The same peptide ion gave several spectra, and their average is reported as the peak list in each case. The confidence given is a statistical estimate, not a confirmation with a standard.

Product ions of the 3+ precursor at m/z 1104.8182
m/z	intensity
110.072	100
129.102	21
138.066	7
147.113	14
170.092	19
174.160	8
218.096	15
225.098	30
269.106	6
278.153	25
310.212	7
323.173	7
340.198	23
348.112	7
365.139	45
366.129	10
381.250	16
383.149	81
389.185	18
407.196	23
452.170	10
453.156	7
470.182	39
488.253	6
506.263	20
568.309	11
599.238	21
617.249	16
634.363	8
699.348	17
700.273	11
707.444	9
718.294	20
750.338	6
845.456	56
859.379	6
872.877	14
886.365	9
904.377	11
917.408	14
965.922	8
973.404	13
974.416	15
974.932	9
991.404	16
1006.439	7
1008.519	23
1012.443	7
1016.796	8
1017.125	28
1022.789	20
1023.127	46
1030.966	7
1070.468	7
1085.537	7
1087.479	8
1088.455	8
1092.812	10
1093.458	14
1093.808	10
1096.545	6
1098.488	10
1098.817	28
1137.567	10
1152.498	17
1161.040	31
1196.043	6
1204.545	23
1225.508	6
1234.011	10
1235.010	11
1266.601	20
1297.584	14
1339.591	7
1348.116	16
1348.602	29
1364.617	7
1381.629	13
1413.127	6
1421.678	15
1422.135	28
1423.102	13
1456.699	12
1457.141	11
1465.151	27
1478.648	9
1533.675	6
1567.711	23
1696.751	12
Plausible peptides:
1. NMHSFTWSPYLN(deam)HEWDEEYPNKVEMK | secure, 99%
Calculated monoisotopic mass: 3311.4328 Da | Share of listed intensity explained: 67% | Species: Escherichia coli
Fragment annotation: imm H at 110.072; b3 at 383.149; y7 at 845.456; y24 3+ at 1023.127; b3-H2O at 365.139; b4 at 470.182; internal HS at 225.098; y21 2+ at 1348.602; p-H2O 3+ at 1098.817; y22 2+ at 1422.135; y2 at 278.153; y3 at 407.196; y8 at 1008.519; y12 at 1567.711; internal PNK at 340.198; y1-H2O at 129.102; b5-H2O at 599.238; y4 at 506.263; b6 at 718.294; y10 at 1266.601; y3-H2O at 389.185; internal PNKVEM at 699.348; b8 at 991.404; b5 at 617.249; a2 at 218.096; b8-H2O isotope at 974.416; y1 at 147.113; y14 2+ at 917.408; y11 at 1381.629; b8-H2O at 973.404; y13 at 1696.751; internal PNKVE at 568.309; b7 at 904.377; y23-NH3 2+ at 1457.141; b4-H2O at 452.170; y9 at 1137.567; b7-H2O at 886.365; b9 at 1088.455; y5 at 634.363; y15-H2O 2+ at 965.922; b11 at 1364.617; y21-H2O 2+ at 1339.591; b4-NH3 at 453.156; y4-H2O at 488.253; internal MH at 269.106; y22-H2O 2+ at 1413.127; y19-H2O 2+ at 1196.043

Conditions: The sample derives from Escherichia coli. Fragmentation technique: HCD.